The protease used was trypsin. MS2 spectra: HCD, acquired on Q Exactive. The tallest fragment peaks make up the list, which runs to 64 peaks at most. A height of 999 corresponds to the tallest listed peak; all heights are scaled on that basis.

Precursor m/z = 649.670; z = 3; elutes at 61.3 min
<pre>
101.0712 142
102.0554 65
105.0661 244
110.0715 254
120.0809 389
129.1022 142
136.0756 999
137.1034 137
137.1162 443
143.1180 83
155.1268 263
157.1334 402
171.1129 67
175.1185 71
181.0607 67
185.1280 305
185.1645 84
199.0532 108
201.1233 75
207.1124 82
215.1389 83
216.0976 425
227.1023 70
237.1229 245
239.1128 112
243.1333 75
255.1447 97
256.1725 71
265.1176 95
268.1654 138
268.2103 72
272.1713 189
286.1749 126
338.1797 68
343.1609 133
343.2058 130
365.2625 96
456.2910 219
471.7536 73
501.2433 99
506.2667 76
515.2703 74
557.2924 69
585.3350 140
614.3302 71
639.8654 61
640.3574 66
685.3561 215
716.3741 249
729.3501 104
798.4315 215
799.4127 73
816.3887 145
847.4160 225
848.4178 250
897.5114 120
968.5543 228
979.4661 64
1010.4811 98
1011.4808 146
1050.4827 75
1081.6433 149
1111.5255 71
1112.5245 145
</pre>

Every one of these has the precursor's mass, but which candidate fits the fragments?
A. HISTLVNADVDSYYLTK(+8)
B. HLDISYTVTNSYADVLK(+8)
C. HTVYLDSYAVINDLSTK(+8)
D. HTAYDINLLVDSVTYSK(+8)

The answer is C. For the b and y ions, the match counts are 4 for A, 3 for B, 16 for C and 3 for D.

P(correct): 0.99
Ion assignments: 155.13 y1, 256.17 y2, 343.21 y3, 456.29 y4, 685.36 y6, 798.43 y7, 897.51 y8, 968.55 y9, 239.11 b2, 338.18 b3, 501.24 b4, 614.33 b5, 729.35 b6, 816.39 b7, 979.47 b8, 1050.48 b9, 137.12 y1-H2O, 343.16 internal-IND, 110.07 imm(H), 136.08 imm(Y)